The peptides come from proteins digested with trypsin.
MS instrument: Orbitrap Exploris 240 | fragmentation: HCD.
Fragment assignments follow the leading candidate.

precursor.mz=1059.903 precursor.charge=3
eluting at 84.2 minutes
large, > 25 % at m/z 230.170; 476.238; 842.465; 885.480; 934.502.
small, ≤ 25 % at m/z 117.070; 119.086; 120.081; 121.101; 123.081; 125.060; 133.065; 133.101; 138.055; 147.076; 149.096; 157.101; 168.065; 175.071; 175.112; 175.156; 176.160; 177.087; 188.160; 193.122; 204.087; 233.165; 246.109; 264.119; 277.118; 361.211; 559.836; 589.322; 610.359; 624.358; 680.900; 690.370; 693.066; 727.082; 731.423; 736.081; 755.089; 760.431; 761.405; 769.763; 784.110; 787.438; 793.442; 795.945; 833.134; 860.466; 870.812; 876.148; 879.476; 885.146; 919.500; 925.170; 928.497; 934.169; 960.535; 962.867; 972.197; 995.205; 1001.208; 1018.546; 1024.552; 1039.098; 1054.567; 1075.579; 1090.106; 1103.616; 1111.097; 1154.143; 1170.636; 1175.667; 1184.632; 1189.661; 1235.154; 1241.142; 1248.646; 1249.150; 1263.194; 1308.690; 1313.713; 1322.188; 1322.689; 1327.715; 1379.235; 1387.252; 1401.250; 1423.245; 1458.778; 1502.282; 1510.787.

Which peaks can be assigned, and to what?
177.087: y2+ +SA
264.119: y3+ +S
1458.778: y11+
361.211: b1+ +(tmt)-M
476.238: b2+ +D
589.322: b3+ +L
690.370: b4+ +T
761.405: b5+ +A
559.836: b6++ +K(tmt)
624.358: b7++ +E
680.900: b8++ +L
731.423: b9++ +T
795.945: b10++ +E
860.466: b11++ +E
1039.098: b12++ +K(tmt)
1103.616: b13++ +E
1154.143: b14++ +T
1189.661: b15++ +A
1263.194: b16++ +F
1327.715: b17++ +E
1401.250: b18++ +F
246.109: y3-H2O+
787.438: b10-NH3++
120.081: immonium F
230.170: intact tag

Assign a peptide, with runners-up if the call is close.
* (tmt)-MDLTAK(tmt)ELTEEK(tmt)ETAFEFLSSA - very strong

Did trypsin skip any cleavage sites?
Number missed: 2, directly after K6 and K12.

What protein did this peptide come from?
Malate dehydrogenase, cytoplasmic (Mdh1, P14152), residues 313 to 334.

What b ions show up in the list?
b1, b2, b3, b4, b5, b6, b7, b8, b9, b10, b11, b12, b13, b14, b15, b16, b17 and b18.

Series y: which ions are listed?
y2, y3 and y11.